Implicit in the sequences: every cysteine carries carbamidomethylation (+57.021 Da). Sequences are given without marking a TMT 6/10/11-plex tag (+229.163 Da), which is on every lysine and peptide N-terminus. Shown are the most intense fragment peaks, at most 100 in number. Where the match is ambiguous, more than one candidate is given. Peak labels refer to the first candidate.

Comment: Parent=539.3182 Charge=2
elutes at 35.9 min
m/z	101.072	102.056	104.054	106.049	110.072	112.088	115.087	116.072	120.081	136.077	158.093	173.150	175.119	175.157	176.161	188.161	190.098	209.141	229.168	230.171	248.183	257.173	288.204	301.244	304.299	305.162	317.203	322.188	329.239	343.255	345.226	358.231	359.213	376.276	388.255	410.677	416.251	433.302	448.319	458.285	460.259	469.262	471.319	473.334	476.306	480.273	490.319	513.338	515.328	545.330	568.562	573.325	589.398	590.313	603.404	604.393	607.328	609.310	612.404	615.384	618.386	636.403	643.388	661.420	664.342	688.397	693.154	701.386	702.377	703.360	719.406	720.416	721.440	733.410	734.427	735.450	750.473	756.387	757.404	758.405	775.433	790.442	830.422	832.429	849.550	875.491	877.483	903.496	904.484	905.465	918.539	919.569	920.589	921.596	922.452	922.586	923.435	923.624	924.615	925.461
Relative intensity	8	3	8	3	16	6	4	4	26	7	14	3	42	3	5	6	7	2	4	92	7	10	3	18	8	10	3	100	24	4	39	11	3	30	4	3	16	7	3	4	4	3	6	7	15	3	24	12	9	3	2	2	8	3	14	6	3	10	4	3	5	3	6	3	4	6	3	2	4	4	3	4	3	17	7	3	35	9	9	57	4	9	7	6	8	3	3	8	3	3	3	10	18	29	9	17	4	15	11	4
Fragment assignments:
- y1 +R, 175.12
- y2 +L, 288.20
- y3 +G, 345.23
- y4 +N[Deamidated], 460.26
- y5 +F, 607.33
- y6 +L, 720.42
- b1 +Q, 358.23
- b2 +L, 471.32
- b3 +F, 618.39
- b4 +N[Deamidated], 733.41
- b5 +G, 790.44
- b6 +L, 903.50
- y1-NH3, 158.09
- Imm-Q, 101.07
- Imm-R-NH3, 112.09
- Imm-F, 120.08
- whole tag, 230.17
Proposed peptide: QLFN[Deamidated]GLR
Confidence in the match: 0.99
Precursor mass error: +3.4 ppm

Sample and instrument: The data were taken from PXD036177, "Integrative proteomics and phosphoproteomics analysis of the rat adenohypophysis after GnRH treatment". Sample species: Rattus norvegicus. Recorded for this sample: material: adenohypophysis; multiplexed conditions: negative control and GnRH (gonadorelin) treated. Proteolysis: trypsin. Note that the data were acquired on Q Exactive HF with HCD fragmentation.